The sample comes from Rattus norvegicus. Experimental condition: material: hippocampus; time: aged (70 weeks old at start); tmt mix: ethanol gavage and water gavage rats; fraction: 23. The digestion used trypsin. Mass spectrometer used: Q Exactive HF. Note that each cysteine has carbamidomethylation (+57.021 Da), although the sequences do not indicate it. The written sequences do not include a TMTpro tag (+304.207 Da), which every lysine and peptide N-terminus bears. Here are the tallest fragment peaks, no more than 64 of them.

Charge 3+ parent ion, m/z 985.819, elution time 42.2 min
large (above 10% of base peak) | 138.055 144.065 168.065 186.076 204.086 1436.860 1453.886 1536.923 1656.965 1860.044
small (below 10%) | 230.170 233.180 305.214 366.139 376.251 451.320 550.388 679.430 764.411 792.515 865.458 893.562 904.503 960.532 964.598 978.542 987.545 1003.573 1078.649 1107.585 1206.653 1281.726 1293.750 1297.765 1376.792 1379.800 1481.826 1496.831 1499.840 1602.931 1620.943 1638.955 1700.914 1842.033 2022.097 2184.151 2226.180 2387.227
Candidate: AN[Glycan:HexNAc5Hex3]ATIEVK - strong, 90%
Modifications: an N-glycan of composition HexNAc5Hex3 on N2
Molecular formula: C110[13C]14H209N17[15N]4O59
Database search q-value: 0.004
Order taken from the database: none
Identified fragments:
138.055  HexNAc fragment oxonium
144.065  HexNAc fragment oxonium
168.065  HexNAc-2H2O oxonium
186.076  HexNAc-H2O oxonium
204.086  HexNAc oxonium
305.214  whole tag
366.139  HexHexNAc oxonium
376.251  b1
451.320  y1
550.388  y2
679.430  y3
792.515  y4
893.562  y5
904.503  b6
964.598  y6
1003.573  b7
1078.649  y7
1453.886  Y0
1656.965  Y1
1860.044  Y2
2022.097  Y3
2184.151  Y4